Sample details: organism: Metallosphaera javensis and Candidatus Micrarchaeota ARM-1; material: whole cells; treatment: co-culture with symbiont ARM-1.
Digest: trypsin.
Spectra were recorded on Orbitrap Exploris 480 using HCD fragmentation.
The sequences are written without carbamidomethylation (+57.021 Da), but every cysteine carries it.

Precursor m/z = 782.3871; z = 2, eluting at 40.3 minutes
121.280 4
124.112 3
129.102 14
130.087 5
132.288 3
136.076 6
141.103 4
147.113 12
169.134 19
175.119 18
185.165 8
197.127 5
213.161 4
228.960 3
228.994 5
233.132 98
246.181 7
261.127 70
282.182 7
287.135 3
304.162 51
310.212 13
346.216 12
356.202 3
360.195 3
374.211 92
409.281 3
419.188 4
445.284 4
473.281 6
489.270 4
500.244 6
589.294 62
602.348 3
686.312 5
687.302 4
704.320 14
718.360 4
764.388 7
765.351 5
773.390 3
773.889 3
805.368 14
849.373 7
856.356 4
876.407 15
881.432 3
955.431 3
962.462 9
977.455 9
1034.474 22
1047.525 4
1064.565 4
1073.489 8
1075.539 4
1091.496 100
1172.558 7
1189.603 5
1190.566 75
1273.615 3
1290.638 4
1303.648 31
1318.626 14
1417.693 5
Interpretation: M(+15.99)IIVGGTATN(+0.98)GIDER (prob. 99%)
Modifications: oxidation on M1 and deamidation on N10; Calculated monoisotopic mass: 1562.7610 Da; Measured neutral mass: 1562.760 Da; Order not fixed by the main ion series: M1-I2, G11-I12
Interpreted peaks:
y1	175.119
y2	304.162
y3	419.188
y5	589.294
y6	704.320
y7	805.368
y8	876.407
y9	977.455
y10	1034.474
y11	1091.496
y12	1190.566
y13	1303.648
b2	261.127
b3	374.211
b4	473.281
y2-NH3	287.135
y6-H2O	686.312
y11-H2O	1073.489
y12-H2O	1172.558
b2-CH4SO	197.127
b3-CH4SO	310.212
b3-H2O	356.202
b4-CH4SO	409.281
a2	233.132
a3	346.216
a4	445.284
precursor-H2O(2+)	773.390
internal IV-CO	185.165
internal IV	213.161
precursor-H2O(2+)+i	773.889